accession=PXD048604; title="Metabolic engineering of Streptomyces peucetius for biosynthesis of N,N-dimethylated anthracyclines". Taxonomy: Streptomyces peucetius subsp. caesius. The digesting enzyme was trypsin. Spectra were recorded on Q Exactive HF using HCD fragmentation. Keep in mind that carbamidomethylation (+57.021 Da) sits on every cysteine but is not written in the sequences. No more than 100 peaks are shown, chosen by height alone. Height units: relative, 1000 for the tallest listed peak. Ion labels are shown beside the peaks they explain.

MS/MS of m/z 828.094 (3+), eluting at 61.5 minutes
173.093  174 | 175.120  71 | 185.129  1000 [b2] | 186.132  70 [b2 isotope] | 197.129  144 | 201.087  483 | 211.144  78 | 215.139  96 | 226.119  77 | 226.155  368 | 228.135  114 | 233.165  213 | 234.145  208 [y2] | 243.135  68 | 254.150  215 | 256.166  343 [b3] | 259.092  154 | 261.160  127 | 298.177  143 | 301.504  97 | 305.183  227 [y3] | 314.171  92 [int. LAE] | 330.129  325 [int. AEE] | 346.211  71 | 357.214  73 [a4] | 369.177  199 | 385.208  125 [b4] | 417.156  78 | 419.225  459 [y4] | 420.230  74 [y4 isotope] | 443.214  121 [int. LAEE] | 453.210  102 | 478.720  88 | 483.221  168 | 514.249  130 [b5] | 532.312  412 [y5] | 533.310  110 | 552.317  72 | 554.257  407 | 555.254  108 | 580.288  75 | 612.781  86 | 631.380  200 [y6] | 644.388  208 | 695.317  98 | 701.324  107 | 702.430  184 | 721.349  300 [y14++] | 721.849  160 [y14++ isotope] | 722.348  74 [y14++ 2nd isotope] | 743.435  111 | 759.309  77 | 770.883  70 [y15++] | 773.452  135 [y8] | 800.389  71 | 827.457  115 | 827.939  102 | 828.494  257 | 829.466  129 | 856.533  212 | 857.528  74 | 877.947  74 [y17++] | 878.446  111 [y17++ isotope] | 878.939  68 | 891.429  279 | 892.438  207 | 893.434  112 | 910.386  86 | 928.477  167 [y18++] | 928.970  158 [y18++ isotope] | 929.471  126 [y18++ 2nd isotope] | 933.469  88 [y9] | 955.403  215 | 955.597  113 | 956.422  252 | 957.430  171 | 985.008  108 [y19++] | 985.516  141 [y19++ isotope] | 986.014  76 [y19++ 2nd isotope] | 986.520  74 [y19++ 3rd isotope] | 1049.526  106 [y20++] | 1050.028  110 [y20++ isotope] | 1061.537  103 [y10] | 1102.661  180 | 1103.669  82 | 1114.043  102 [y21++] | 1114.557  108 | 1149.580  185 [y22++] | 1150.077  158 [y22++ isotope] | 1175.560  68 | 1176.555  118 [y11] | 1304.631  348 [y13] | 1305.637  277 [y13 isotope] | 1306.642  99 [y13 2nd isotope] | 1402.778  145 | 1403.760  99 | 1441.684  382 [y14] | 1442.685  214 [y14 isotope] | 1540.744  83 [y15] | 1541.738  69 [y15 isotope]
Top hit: ALAEELTTLVHGADQCAAVINASK
How sure: 99%
Elemental formula: C105H176N30O37S
Monoisotopic mass: 2481.2533 Da
Bond coverage: 18 of 23
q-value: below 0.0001
Source protein: Tyrosine--tRNA ligase (tyrS, A0ABY6I6N4)
Precursor neutral mass: 2481.260 Da
Order taken from the database: A1-L2, T8-L9, G12-A13, S23-K24